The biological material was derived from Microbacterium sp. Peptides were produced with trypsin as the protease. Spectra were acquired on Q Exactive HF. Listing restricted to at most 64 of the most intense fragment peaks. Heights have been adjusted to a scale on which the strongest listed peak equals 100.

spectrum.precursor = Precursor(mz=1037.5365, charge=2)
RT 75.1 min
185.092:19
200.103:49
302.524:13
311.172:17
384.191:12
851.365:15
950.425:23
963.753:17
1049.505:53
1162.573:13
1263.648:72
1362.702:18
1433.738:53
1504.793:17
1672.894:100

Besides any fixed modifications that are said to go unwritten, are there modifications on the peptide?
Yes. The peptide carries the following: carbamidomethylation on C14.

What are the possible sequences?
AQTTPAAAVTLVVC(cam)GDASSVR (0.99)

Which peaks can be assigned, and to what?
b2 = 200.103, int. PAAA = 311.172, b4-H2O = 384.191, y8 = 851.365, y9 = 950.425, y10 = 1049.505, y11 = 1162.573, y12 = 1263.648, y13 = 1362.702, y14 = 1433.738, y15 = 1504.793, y17 = 1672.894